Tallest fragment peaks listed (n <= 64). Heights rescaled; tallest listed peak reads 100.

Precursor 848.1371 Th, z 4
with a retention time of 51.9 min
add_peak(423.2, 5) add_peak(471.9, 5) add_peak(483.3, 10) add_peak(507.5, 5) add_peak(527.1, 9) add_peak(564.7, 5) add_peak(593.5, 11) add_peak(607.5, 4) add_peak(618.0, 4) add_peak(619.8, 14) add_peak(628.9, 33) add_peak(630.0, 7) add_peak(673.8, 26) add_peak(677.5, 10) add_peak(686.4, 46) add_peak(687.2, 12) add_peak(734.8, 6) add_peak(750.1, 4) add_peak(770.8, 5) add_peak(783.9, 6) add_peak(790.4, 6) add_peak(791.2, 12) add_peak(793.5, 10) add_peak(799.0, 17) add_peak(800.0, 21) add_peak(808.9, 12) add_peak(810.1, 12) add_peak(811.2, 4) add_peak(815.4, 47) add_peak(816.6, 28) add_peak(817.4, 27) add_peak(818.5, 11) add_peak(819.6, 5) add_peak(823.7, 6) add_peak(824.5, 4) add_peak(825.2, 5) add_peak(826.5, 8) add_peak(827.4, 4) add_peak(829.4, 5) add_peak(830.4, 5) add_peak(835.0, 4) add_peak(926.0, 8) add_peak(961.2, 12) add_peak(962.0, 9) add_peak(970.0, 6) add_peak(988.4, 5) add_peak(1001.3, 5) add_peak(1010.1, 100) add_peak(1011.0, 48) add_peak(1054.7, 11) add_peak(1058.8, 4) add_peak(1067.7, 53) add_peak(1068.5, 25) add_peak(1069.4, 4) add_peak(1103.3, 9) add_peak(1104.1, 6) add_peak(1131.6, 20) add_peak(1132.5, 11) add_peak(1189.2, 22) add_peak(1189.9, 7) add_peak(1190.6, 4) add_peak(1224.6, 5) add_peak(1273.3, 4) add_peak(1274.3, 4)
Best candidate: ASAPRPPPAPADGADPAPVEESEARPDGEGS[Phospho]PSK
Confidence: moderate
Next best: ASAPRPPPAPADGADPAPVEESEARPDGEGSPS[Phospho]K (very weak); ASAPRPPPAPADGADPAPVEES[Phospho]EARPDGEGSPSK (very weak)
The site of the modification is ambiguous.
Precursor neutral mass: 3388.519 Da
Assigned peaks for the first candidate:
add_peak(423.2, 5) [b9(2+)] add_peak(471.9, 5) [b10(2+)] add_peak(483.3, 10) [b5] add_peak(507.5, 5) [b11(2+)] add_peak(527.1, 9) [?] add_peak(564.7, 5) [?] add_peak(593.5, 11) [b13(2+)] add_peak(607.5, 4) [?] add_peak(618.0, 4) [?] add_peak(619.8, 14) [?] add_peak(628.9, 33) [b14(2+)] add_peak(630.0, 7) [?] add_peak(673.8, 26) [y19(3+)] add_peak(677.5, 10) [b7] add_peak(686.4, 46) [b15(2+)] add_peak(687.2, 12) [?] add_peak(734.8, 6) [?] add_peak(750.1, 4) [?] add_peak(770.8, 5) [?] add_peak(783.9, 6) [?] add_peak(790.4, 6) [?] add_peak(791.2, 12) [?] add_peak(793.5, 10) [?] add_peak(799.0, 17) [?] add_peak(800.0, 21) [?] add_peak(808.9, 12) [?] add_peak(810.1, 12) [?] add_peak(811.2, 4) [?] add_peak(815.4, 47) [?] add_peak(816.6, 28) [?] add_peak(817.4, 27) [?] add_peak(818.5, 11) [?] add_peak(819.6, 5) [?] add_peak(823.7, 6) [?] add_peak(824.5, 4) [?] add_peak(825.2, 5) [?] add_peak(826.5, 8) [?] add_peak(827.4, 4) [?] add_peak(829.4, 5) [?] add_peak(830.4, 5) [?] add_peak(835.0, 4) [?] add_peak(926.0, 8) [y17(2+)] add_peak(961.2, 12) [y19-98(2+) or y18(2+)] add_peak(962.0, 9) [?] add_peak(970.0, 6) [?] add_peak(988.4, 5) [?] add_peak(1001.3, 5) [?] add_peak(1010.1, 100) [y19(2+)] add_peak(1011.0, 48) [?] add_peak(1054.7, 11) [?] add_peak(1058.8, 4) [?] add_peak(1067.7, 53) [y20(2+)] add_peak(1068.5, 25) [?] add_peak(1069.4, 4) [?] add_peak(1103.3, 9) [y21(2+)] add_peak(1104.1, 6) [?] add_peak(1131.6, 20) [y22(2+)] add_peak(1132.5, 11) [?] add_peak(1189.2, 22) [y23(2+)] add_peak(1189.9, 7) [?] add_peak(1190.6, 4) [?] add_peak(1224.6, 5) [?] add_peak(1273.3, 4) [y25(2+)] add_peak(1274.3, 4) [?]

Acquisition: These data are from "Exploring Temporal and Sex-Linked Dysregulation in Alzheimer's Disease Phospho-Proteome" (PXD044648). Source species: Mus musculus. Hippocampus lysed in 2% SDS with protease/phosphatase inhibitors, FASP digestion with LysC/trypsin, C18 desalting, TiO2 phosphopeptide enrichment; 300 ng injected, randomized; NanoAcquity UPLC with Orbitrap Elite LC-MS/MS. Conditions of this sample: material: hippocampus; time: 9 months of age; extract: TiO2-enriched phosphopeptides. Enzymatic digestion was performed using trypsin. The peptide ions were fragmented by CID; the mass spectrometer was LTQ Orbitrap Elite. Fragments were measured at unit resolution, so match them within 0.5 m/z.